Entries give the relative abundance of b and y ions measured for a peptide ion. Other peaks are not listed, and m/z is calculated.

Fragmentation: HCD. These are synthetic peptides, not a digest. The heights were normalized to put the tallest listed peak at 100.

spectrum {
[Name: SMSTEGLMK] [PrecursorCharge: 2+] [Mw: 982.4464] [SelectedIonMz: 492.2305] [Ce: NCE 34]
        m/z  norm. int.  annotation
    147.113          14          y1
    219.080          21          b2
    278.153          27          y2
    306.112           3          b3
    383.194           1        y7++
    391.237           5          y3
    448.259          22          y4
    577.301          15          y5
    678.349          17          y6
    765.381         100          y7
    896.422           3          y8
}

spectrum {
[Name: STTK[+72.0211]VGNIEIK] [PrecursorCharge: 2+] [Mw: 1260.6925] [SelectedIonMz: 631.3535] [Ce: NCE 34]
        m/z  norm. int.  annotation
    147.113          22          y1
    189.087          17          b2
    260.197          28          y2
    290.135           2          b3
    389.239          13          y3
    486.790           6        y8++
    490.251           7          b4
    502.324           7          y4
    537.314           6        y9++
    589.319           2          b5
    616.366           7          y5
    673.388         100          y6
    760.384           1          b7
    772.456          98          y7
    873.468           1          b8
    972.572          36          y8
   1073.620          24          y9
}

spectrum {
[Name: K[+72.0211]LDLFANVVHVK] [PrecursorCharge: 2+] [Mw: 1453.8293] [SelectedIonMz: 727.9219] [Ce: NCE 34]
        m/z  norm. int.  annotation
    147.113          46          y1
    246.181           9          y2
    314.207          49          b2
    383.240          56          y3
    429.234         100          b3
    482.309          26          y4
    542.318           6          b4
    581.377          10          y5
    695.420          15          y6
    766.457          34          y7
    913.525          56          y8
   1026.609          24          y9
   1141.636          72         y10
   1254.720          17         y11
}

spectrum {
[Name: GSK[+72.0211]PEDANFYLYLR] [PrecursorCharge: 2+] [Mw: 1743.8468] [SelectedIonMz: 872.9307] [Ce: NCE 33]
        m/z  norm. int.  annotation
    145.061           2          b2
    175.119          16          y1
    288.203           7          y2
    345.177           9          b3
    451.266          10          y3
    564.350           9          y4
    700.846           8       y11++
    727.414          12          y5
    800.904           2       y12++
    874.482          12          y6
    988.525          11          y7
   1059.562          25          y8
   1174.589          20          y9
   1303.632          14         y10
   1400.684         100         y11
}